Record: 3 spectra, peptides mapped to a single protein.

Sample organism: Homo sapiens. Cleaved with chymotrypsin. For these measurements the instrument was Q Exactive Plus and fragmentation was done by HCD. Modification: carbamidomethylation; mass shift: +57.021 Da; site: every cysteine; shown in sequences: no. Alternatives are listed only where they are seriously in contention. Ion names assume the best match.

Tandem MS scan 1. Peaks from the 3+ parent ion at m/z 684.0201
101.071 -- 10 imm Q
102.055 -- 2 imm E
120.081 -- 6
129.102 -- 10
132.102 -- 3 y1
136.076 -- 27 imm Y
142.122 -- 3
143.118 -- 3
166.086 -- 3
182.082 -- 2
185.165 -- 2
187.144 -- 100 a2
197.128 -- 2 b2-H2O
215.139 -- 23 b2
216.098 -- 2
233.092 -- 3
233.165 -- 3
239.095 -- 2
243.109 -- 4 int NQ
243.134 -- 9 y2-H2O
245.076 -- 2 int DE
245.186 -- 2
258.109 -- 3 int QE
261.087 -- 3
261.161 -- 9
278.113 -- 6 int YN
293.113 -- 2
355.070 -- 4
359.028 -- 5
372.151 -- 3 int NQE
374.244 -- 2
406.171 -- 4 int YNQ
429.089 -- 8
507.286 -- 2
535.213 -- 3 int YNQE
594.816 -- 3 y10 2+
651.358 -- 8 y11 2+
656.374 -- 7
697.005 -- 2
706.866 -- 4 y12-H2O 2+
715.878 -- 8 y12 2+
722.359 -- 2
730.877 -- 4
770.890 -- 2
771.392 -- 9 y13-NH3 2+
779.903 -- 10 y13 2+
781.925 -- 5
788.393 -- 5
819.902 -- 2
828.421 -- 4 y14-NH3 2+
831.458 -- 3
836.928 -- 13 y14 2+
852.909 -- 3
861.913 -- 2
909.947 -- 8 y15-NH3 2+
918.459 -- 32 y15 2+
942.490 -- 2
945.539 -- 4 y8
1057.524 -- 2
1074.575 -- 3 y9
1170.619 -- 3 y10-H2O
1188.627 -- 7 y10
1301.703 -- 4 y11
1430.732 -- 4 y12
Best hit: TIYNQELNETRAKLDEL
Estimated probability: 99%
Alternative assignments: none

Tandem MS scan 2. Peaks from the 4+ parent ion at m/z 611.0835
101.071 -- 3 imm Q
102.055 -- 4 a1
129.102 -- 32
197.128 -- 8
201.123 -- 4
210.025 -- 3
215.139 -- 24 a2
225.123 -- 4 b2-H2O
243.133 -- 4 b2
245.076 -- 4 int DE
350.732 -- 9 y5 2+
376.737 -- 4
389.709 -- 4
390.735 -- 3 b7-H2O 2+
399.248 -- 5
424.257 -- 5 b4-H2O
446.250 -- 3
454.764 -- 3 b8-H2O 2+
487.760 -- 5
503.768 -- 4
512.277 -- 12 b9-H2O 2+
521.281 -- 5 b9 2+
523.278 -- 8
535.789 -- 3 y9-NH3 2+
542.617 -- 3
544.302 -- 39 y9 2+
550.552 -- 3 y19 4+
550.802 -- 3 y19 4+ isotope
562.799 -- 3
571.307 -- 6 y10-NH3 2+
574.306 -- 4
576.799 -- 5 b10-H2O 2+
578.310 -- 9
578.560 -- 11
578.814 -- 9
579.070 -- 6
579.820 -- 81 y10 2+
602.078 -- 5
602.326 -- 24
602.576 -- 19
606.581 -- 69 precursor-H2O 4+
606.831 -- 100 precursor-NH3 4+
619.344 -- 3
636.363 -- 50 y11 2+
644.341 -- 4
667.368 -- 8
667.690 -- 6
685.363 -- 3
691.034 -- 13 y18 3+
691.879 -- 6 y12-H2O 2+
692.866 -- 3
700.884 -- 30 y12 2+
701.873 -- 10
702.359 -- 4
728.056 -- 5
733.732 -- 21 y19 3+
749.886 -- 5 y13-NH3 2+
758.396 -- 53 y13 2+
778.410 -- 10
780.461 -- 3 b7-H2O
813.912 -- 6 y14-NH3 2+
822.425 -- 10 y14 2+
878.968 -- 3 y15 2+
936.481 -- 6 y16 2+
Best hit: ELKAKDLQDELAGNSEQRKRL
Estimated probability: 99%
Alternative assignments: none

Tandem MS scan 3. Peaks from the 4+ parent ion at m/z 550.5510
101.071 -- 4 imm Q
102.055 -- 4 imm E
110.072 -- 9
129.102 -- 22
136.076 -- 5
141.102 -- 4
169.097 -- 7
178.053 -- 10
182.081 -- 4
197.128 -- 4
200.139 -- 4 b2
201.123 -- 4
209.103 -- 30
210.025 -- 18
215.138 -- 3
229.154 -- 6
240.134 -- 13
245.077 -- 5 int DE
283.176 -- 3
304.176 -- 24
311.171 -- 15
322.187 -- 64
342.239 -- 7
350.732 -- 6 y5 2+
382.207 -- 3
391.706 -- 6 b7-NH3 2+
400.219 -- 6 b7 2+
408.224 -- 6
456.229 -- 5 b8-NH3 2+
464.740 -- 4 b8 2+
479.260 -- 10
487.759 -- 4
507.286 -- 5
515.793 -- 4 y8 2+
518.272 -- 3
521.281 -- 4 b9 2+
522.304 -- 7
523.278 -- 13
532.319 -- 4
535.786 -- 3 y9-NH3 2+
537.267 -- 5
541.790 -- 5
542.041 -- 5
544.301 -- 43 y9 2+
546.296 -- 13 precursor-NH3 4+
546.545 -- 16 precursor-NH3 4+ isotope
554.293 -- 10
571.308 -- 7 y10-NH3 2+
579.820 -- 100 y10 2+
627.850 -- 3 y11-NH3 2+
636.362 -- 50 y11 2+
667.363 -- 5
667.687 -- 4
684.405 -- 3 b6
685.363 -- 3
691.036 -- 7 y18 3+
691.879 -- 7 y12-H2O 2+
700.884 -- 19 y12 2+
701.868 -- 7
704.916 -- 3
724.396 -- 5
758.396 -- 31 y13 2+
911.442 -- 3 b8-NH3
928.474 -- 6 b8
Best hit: KAKDLQDELAGNSEQRKRL
Estimated probability: 99%
Alternative assignments: none

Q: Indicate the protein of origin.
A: Structural maintenance of chromosomes protein 3 (SMC3, Q9UQE7).

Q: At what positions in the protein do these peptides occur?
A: TIYNQELNETRAKLDEL (226-242), ELKAKDLQDELAGNSEQRKRL (306-326), KAKDLQDELAGNSEQRKRL (308-326).

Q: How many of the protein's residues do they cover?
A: 3% (38 of 1217 residues).